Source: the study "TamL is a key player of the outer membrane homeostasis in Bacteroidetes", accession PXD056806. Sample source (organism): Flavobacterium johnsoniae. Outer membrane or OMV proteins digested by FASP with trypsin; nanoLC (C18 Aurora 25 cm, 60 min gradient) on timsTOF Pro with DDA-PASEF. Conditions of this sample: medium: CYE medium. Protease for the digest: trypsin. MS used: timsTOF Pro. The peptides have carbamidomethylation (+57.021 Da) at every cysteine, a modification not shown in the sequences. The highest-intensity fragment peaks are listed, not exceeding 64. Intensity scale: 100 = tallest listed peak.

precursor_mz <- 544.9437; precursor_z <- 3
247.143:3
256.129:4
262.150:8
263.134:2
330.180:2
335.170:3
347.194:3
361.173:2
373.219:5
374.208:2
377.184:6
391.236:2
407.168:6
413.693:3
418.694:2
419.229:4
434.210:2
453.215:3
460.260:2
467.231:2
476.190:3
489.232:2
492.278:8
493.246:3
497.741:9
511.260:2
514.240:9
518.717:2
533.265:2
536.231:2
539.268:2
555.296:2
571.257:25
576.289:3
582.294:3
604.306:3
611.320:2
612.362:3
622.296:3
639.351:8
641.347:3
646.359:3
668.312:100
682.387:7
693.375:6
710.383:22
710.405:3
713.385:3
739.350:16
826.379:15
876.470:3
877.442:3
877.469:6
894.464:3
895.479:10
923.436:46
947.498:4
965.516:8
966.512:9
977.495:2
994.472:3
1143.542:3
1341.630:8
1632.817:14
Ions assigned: {"256.129": "internal-APS", "262.150": "y2+", "361.173": "y7-H2O++", "373.219": "b3-H2O+", "374.208": "b3-NH3+", "377.184": "y3+", "391.236": "b3+", "407.168": "internal-PGHD", "413.693": "y8++", "419.229": "internal-VTFA", "453.215": "y9-H2O++", "489.232": "y10-NH3++", "492.278": "b4+", "497.741": "y10++", "514.240": "y4+", "539.268": "precursor-NH3+++", "571.257": "y5+", "639.351": "b5+", "668.312": "y6+", "710.383": "b6+", "739.350": "y7+", "826.379": "y8+", "876.470": "b8-H2O+", "877.442": "b8-NH3+", "894.464": "b8+", "923.436": "y9+", "947.498": "b9-H2O+", "965.516": "b9+", "966.512": "b9+ M+1", "994.472": "y10+", "1341.630": "y13+", "1632.817": "precursor+"}
Likeliest peptide: KYVTFAPSAPGHDSR
Chance of being right: 99%
Alternative assignments: none close
PTMs: none | Precursor mass error: +2.2 ppm | Bond coverage: 12 of 14 | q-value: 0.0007 | Source protein: Cell envelope biogenesis protein OmpA (BKM63_04650, A0A1J7CPQ2) | Peptide ends: one end was not made by the enzyme